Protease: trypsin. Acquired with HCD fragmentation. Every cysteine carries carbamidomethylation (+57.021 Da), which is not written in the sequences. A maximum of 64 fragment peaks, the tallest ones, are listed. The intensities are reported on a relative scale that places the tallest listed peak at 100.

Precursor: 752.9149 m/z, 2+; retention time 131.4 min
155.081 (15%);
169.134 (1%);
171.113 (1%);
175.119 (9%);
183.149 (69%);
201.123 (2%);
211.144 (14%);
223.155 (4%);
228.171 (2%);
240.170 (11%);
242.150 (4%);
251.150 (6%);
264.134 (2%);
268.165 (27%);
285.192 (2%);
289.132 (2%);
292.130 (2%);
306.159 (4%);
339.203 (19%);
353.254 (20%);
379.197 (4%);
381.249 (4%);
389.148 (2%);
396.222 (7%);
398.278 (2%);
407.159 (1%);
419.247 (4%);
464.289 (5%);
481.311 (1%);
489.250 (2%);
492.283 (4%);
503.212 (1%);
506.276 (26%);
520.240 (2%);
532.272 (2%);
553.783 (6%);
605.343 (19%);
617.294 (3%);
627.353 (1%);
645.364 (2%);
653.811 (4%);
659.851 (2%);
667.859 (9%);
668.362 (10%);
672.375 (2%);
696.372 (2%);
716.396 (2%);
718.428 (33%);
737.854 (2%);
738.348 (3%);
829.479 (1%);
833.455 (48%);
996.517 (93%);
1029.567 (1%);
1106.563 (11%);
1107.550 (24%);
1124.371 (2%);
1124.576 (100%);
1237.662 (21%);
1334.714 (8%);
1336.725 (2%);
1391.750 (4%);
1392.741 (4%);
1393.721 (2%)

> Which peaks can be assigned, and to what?
mz,ion
175.119,y(1) +R
306.159,y(2) +M
419.247,y(3) +L
506.276,y(4) +S
605.343,y(5) +V
718.428,y(6) +L
833.455,y(7) +D
996.517,y(8) +Y
1124.576,y(9) +Q
1237.662,y(10) +I
1334.714,y(11) +P
667.859,y(11)++
696.372,y(12)++ +G
171.113,b(2) +LG
268.165,b(3) +P
381.249,b(4) +I
672.375,b(6) +QY
289.132,y(2)-NH3
489.250,y(4)-NH3
1106.563,y(9)-H2O
1107.550,y(9)-NH3
553.783,y(9)-H2O++
492.283,b(5)-NH3
240.170,a(3)
353.254,a(4)
155.081,internal-GP
183.149,internal-PI-CO
201.123,internal-SL
211.144,internal-PI
242.150,internal-IQ
264.134,internal-QY-CO
292.130,internal-QY
339.203,internal-PIQ
396.222,internal-GPIQ
407.159,internal-QYD
520.240,internal-IQYD
617.294,internal-PIQYD
668.362,y(11)++ 13C

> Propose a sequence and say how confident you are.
{"LGPIQYDLVSLMR": "99%"}

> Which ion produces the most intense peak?
Peak m/z 1124.576 -> y(9): the last 9 residues (QYDLVSLMR), charge 1+.